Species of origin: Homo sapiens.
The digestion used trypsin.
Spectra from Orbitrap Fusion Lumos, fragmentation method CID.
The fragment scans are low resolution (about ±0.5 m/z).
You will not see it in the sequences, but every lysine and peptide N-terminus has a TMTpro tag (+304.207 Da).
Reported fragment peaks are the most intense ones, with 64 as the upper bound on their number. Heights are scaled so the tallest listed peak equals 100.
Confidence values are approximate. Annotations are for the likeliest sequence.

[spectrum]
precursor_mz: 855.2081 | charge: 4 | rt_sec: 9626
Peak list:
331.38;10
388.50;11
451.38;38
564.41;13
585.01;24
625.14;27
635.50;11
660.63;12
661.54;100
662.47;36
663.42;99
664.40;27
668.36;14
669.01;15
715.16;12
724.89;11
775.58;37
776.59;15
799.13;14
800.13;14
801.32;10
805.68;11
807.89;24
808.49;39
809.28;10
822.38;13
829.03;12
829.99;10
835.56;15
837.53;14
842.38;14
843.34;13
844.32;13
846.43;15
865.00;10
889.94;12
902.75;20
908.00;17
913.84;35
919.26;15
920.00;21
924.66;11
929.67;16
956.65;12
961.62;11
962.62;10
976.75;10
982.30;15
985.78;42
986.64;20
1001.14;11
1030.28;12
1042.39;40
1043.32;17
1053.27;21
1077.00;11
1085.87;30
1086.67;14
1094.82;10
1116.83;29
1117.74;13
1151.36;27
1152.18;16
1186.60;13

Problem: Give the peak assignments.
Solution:
ion	m/z
y1 +K	451.38
y2 +L	564.41
y3 +P	661.54
y3²⁺	331.38
y4 +N	775.58
y4²⁺	388.50
y5 +W	961.62
y8²⁺ +GET	625.14
y13²⁺	902.75
y16²⁺ +QNW	1116.83
b3 +ETQ	663.42
b8	1186.60
b14²⁺	985.78
b15²⁺ +L	1042.39
b16²⁺ +S	1085.87
b14-H2O²⁺	976.75
a3	635.50
y3 isotope	662.47
b3 isotope	664.40
y4 isotope	776.59

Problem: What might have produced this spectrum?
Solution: ETQPPETVQNWIELLSGETWNPLK (prob. 0.99)

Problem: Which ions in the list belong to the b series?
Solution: b3, b8, b14, b15 and b16.

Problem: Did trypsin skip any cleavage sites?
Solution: Zero.